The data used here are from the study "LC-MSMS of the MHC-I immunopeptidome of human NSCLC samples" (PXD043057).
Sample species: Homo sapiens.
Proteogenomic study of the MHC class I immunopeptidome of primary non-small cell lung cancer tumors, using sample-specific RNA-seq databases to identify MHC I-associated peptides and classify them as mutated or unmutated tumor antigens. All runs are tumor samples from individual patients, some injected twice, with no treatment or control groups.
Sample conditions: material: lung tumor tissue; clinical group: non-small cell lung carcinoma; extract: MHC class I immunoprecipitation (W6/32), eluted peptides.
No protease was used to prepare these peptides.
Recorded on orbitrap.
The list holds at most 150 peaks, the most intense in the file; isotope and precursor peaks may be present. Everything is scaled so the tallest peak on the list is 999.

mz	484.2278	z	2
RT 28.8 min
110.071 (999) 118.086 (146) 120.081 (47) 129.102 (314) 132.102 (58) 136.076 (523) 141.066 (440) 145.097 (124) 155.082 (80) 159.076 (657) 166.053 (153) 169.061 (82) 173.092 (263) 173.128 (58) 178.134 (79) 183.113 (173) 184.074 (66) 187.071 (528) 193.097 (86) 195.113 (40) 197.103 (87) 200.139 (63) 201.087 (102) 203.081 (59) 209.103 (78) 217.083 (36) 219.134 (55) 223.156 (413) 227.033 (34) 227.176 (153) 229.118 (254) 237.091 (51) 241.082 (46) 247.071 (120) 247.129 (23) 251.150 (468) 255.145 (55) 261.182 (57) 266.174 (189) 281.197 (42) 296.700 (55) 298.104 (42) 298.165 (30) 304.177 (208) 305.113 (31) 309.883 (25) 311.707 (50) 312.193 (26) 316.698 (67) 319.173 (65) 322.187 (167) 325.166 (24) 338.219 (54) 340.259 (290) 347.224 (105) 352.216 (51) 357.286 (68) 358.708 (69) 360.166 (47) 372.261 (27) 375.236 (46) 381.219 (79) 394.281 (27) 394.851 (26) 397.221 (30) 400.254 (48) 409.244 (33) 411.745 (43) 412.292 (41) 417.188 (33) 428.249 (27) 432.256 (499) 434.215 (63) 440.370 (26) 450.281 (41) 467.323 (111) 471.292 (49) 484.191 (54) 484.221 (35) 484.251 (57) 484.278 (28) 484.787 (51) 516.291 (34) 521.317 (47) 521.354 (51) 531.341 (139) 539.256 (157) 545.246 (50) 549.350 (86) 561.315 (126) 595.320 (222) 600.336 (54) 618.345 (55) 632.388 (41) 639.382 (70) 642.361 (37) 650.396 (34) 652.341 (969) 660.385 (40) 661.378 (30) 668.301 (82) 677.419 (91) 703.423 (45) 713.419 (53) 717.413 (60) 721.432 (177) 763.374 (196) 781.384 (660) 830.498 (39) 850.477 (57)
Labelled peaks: 132.102 y1 +L, 219.134 y2 +S, 375.236 y3 +R, 432.256 y4 +G, 595.320 y5 +Y, 298.165 y5^2, 652.341 y6 +G, 781.384 y7 +E, 187.071 b2 +GE, 763.374 y7-18, 169.061 b2-18, 298.104 b3-18, 159.076 a2, 434.215 GYGR internal, 136.076 Imm-Y
Candidate: GEEGYGRSL (almost certain)
PTMs: none
Chemical formula: C40H62N12O16
Calculated mass: 966.4407 Da
Error: +0.4 ppm
Matched intensity: 33%
Backbone bonds with an ion: 7 of 8
Species: Homo sapiens
Order not shown by the fragments: G1-E2
Likely interfering peptide: HLAKVTAEV (2+, m/z 484.28): 118.086 y1, 247.129 y2, 251.150 b2, 322.187 b3, 450.281 b4, 549.350 b5, 650.396 b6, 717.413 y7, 721.432 b7, 830.498 y8, 850.477 b8